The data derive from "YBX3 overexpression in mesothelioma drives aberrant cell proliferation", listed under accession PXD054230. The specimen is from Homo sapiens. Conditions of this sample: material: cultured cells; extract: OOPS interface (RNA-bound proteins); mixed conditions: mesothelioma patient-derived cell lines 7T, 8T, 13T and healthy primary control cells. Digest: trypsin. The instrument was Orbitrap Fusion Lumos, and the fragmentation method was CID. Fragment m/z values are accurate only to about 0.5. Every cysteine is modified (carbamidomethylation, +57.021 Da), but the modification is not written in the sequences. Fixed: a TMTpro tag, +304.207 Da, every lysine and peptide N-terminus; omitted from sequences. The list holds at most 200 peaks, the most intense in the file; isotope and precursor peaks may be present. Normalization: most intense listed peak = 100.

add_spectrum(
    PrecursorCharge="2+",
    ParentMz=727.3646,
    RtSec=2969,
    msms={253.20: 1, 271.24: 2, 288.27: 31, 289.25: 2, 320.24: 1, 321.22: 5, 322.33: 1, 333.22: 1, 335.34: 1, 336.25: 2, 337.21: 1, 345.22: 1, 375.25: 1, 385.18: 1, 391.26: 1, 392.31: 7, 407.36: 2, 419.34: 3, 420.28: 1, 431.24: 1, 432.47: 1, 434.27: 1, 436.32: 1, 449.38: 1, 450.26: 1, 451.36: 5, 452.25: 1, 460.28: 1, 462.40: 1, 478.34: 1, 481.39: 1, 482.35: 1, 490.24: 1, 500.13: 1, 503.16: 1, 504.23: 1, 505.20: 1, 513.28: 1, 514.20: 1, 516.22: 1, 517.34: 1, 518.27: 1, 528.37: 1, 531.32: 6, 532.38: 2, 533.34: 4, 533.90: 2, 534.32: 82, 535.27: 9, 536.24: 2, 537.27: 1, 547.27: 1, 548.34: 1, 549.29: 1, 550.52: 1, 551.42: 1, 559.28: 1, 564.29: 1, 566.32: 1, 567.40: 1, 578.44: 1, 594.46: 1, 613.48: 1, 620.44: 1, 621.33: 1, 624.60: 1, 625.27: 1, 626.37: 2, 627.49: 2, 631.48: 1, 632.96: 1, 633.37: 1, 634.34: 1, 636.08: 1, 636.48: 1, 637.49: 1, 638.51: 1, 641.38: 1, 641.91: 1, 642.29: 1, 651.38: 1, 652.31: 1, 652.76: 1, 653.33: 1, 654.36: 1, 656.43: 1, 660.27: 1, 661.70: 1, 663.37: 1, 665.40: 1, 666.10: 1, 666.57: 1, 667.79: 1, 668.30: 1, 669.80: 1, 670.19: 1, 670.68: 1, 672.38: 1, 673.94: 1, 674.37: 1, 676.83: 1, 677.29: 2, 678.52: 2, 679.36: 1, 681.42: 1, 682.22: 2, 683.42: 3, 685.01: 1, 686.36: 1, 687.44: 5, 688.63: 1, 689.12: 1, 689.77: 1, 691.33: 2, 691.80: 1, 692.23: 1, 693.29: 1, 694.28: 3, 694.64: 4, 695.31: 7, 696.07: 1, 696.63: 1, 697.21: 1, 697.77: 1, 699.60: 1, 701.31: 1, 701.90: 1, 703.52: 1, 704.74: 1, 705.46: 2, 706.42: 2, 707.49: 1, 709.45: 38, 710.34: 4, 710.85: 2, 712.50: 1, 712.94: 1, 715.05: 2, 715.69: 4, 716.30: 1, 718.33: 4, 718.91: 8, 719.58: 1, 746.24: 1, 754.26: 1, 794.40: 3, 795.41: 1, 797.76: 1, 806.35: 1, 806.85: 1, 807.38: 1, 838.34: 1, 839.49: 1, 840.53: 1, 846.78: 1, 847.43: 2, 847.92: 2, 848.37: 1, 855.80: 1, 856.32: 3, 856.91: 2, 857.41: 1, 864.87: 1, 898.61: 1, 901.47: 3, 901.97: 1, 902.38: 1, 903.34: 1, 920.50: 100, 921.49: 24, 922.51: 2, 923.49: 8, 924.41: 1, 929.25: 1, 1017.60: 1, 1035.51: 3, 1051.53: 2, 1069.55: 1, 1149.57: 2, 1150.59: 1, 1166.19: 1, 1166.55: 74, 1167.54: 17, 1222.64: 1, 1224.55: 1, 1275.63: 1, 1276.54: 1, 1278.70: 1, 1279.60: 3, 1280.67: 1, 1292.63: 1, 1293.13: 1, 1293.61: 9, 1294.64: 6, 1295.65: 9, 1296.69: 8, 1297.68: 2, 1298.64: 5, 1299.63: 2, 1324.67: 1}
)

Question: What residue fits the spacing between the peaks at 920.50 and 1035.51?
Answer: Peak-to-peak difference 115.01; matches aspartate (D), residue mass 115.03.

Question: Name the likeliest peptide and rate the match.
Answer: NDPYEQDIR (prob. 99%)

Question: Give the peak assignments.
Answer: 288.27 (y2); 419.34 (b1); 420.28 (b1 isotope); 531.32 (y4); 532.38 (y4 isotope); 534.32 (b2); 535.27 (b2 isotope); 718.33 (parent-H2O^2+); 794.40 (b4); 795.41 (b4 isotope); 920.50 (y7); 921.49 (y7 isotope); 923.49 (b5); 924.41 (b5 isotope); 1035.51 (y8); 1051.53 (b6); 1149.57 (b7-NH3); 1150.59 (b7-NH3 isotope); 1166.55 (b7); 1167.54 (b7 isotope); 1279.60 (b8); 1280.67 (b8 isotope)